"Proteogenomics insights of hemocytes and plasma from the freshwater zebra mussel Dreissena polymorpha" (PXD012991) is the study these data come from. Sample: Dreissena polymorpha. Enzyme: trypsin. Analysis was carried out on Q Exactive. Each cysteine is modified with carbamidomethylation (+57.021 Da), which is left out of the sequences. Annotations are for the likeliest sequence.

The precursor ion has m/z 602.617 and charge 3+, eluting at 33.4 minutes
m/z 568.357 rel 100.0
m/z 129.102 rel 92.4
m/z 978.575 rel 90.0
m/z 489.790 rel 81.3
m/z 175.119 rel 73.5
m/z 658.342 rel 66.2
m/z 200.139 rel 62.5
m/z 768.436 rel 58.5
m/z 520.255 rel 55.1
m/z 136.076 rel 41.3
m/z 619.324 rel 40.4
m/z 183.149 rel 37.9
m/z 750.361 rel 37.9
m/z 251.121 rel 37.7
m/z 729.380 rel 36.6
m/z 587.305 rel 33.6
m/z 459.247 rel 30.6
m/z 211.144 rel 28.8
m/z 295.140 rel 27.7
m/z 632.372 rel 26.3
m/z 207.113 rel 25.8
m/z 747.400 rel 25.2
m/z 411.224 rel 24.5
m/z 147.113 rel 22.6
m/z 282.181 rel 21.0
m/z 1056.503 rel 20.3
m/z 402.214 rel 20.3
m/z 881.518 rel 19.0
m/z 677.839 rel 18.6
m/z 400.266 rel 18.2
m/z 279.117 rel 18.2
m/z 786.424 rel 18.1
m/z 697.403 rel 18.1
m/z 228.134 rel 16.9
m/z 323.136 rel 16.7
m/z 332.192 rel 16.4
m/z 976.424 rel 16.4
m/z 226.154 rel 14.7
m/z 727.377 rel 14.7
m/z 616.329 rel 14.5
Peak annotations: 175.119 (y1) | 459.247 (y3) | 587.305 (y4) | 658.342 (y5) | 729.380 (y6) | 279.117 (b2) | 976.424 (b9) | 251.121 (a2)
Best candidate: MFVHSGTTDTAAQFHR
Confidence: 0.90
Not ruled out: none close
Mods: none; Elemental formula: C78H116N24O24S; Calculated mass: 1804.8315 Da; Intensity explained: 22%; Bonds covered: 7 of 15; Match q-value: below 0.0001; Protein match: alpha-mannosidase (DPMN_035724, A0A9D4M9P2); Species: Dreissena polymorpha; Neutral mass: 1804.829 Da